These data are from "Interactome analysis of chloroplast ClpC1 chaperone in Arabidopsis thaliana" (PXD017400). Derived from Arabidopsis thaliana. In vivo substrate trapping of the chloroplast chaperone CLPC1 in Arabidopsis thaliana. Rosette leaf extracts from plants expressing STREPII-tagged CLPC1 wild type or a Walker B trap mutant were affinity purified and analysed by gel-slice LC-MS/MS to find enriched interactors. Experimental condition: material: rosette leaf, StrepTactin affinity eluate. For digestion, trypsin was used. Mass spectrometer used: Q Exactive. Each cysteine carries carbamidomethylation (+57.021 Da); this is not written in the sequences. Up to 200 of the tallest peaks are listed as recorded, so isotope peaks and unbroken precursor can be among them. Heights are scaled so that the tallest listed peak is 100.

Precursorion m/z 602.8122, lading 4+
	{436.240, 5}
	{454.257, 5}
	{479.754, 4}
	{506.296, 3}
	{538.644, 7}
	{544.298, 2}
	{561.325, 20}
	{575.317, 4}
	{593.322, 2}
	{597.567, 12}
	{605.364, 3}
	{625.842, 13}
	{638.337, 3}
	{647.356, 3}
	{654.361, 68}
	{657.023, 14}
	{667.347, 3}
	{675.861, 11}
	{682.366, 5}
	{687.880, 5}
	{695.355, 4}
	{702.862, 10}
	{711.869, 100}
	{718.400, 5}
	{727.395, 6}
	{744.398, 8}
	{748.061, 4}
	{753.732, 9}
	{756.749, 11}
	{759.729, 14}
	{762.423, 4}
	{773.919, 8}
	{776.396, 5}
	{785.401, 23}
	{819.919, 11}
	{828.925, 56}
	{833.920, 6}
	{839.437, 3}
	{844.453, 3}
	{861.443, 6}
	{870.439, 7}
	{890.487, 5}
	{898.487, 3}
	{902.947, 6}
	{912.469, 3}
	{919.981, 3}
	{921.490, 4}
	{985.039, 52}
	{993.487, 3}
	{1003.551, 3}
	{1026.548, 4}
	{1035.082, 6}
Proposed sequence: LKTYVM[Oxidation]SFDGETLQRYATIR [high, 90%]
Molecular formula: C107H170N28O33S | Calculated mass: 2407.2206 Da | Matched intensity: 57% | Bonds covered: 9 of 19 | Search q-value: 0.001 | Order taken from the database: L1-Y4, T12-L13, Q14-R20
Interpreted peaks:
  454.257 y7^2
  561.325 y9^2
  625.842 y10^2
  654.361 y11^2
  711.869 y12^2
  785.401 y13^2
  828.925 y14^2
  506.296 b4
  605.364 b5
  839.437 b7
  762.423 y6-NH3
  890.487 y7-NH3
  1003.551 y8-NH3
  702.862 y12-H2O^2
  776.396 y13-H2O^2
  819.919 y14-H2O^2